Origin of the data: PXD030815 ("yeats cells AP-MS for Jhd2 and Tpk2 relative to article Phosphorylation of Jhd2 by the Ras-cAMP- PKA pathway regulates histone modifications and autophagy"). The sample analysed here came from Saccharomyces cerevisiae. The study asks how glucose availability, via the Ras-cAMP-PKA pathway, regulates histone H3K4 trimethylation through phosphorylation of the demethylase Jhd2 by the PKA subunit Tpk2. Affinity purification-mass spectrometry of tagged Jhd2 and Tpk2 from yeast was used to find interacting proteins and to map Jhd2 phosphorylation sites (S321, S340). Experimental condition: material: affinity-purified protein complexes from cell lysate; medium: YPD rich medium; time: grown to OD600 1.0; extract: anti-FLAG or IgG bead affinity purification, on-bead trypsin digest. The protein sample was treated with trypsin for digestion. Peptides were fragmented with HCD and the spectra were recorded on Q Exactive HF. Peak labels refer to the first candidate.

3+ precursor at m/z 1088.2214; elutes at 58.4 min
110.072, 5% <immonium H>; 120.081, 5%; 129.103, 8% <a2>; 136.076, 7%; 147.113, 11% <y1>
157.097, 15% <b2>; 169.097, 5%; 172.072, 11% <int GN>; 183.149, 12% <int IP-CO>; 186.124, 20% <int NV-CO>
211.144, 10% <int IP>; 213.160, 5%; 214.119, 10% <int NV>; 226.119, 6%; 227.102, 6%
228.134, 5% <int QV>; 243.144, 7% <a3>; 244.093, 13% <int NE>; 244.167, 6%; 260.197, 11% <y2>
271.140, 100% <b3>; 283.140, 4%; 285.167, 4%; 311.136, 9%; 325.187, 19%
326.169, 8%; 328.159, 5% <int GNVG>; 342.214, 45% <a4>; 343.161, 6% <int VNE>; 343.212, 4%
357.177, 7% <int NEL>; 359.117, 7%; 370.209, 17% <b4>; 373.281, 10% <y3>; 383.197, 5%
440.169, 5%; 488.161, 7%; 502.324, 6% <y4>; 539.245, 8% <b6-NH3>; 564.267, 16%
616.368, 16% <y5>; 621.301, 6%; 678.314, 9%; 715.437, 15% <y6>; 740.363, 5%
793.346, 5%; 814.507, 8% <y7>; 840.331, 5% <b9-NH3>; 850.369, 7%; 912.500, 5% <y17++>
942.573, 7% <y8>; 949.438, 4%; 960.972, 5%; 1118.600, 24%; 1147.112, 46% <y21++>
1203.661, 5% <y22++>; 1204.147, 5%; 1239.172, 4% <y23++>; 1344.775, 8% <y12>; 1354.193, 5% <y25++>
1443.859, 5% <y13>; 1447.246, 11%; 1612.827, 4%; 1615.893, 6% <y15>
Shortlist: {"VGNVGEDDAIPE(+57.02)VSHAGDVSTTLQVVNELLK": 0.60, "VGNVGEDDAIPEVSH(+57.02)AGDVSTTLQVVNELLK": 0.05, "anything else": 0.35}